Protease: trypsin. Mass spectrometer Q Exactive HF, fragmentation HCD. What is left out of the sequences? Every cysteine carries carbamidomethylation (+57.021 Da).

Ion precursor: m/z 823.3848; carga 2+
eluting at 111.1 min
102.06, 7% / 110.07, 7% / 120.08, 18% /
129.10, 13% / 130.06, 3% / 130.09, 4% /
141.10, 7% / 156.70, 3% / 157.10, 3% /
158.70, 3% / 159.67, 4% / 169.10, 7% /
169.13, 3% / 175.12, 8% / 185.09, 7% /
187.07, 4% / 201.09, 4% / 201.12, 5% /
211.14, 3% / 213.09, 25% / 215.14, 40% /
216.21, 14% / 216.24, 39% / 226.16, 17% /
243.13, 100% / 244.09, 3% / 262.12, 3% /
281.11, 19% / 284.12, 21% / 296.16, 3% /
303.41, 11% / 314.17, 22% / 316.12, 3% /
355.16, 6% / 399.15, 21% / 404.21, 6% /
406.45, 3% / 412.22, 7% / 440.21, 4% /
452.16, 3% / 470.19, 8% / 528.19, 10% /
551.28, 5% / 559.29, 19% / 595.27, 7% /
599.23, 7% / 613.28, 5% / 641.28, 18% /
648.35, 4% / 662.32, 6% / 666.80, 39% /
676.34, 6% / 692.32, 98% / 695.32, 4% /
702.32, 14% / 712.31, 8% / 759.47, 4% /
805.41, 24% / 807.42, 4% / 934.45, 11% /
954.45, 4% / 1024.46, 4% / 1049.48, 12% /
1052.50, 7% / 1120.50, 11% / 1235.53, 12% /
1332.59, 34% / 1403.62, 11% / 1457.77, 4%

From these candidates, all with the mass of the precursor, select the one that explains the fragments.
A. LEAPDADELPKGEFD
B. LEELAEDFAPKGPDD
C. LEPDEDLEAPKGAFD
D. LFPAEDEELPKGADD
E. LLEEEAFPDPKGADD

A, which is LEAPDADELPKGEFD. Matches (b and y ions) = 16 for A, 3 for B, 4 for C, 0 for D and 0 for E.

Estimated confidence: 0.99
Peak identities: b2 = 243.13; y6 = 692.32; a2 = 215.14; y12++ = 666.80; y12 = 1332.59; int PD = 213.09; y7 = 805.41; b3 = 314.17; int APD = 284.12; int PDAD = 399.15; y2 = 281.11; int PKGEF = 559.29; int PDADEL = 641.28; F immonium = 120.08; int PK = 226.16; y13++ = 702.32; y11 = 1235.53; y9 = 1049.48; y10 = 1120.50; y13 = 1403.62; y8 = 934.45; int PDADE = 528.19; b7 = 712.31; y5 = 595.27; int PKGE = 412.22; int PD-CO = 185.09; int AP-CO = 141.10; int AP = 169.10; E immonium = 102.06; int APDA = 355.16; int DA = 187.07; int EA = 201.09; b9 = 954.45; int ADE = 316.12; b3-H2O = 296.16; int LP = 211.14